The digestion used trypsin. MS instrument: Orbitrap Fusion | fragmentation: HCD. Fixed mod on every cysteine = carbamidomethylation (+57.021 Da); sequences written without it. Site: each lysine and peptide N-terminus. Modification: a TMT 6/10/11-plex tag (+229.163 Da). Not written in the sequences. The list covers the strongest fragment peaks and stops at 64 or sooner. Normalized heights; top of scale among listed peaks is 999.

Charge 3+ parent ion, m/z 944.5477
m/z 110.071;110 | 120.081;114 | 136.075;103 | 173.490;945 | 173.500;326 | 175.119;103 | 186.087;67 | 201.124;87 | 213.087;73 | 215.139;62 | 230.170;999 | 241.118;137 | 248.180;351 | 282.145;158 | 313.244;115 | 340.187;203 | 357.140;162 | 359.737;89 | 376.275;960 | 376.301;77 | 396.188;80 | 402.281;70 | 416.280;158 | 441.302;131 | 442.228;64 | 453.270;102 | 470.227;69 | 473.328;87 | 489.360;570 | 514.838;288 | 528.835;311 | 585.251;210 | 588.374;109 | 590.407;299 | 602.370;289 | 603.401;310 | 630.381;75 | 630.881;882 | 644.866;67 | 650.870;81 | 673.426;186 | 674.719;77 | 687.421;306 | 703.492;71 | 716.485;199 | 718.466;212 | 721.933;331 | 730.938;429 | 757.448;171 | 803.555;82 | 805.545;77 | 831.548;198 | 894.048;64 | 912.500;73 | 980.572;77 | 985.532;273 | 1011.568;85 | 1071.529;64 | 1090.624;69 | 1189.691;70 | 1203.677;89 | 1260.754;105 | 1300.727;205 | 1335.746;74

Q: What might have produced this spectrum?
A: MKLPQFGISAPGSDLDINLK (confidence 0.99)

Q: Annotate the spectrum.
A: 120.08 [imm F] | 201.12 [int IS] | 230.17 [cleaved tag] | 357.14 [int PGSD] | 359.74 [b2²⁺] | 376.28 [y1] | 416.28 [b3²⁺] | 470.23 [int PGSDL] | 489.36 [y2] | 528.84 [b5²⁺] | 585.25 [int PGSDLD] | 602.37 [b6²⁺] | 603.40 [y3] | 630.88 [b7²⁺] | 650.87 [y10²⁺] | 687.42 [b8²⁺] | 716.49 [y4] | 718.47 [b2] | 721.93 [b9-H2O²⁺] | 730.94 [b9²⁺] | 757.45 [b10-H2O²⁺] | 803.56 [a3] | 831.55 [b3] | 1203.68 [y9] | 1260.75 [b7] | 1300.73 [y10]

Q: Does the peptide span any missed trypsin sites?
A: Yes: after K2 (1 in all).

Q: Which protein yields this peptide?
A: AHNAK nucleoprotein (AHNAK, A0ABB5UP96), residues 5644 to 5663; it is shared, with other genes numbering 15.

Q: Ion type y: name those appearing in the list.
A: y1, y2, y3, y4, y9 and y10.

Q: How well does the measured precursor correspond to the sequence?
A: With a calculated m/z of 944.5485, the error comes to -0.8 ppm.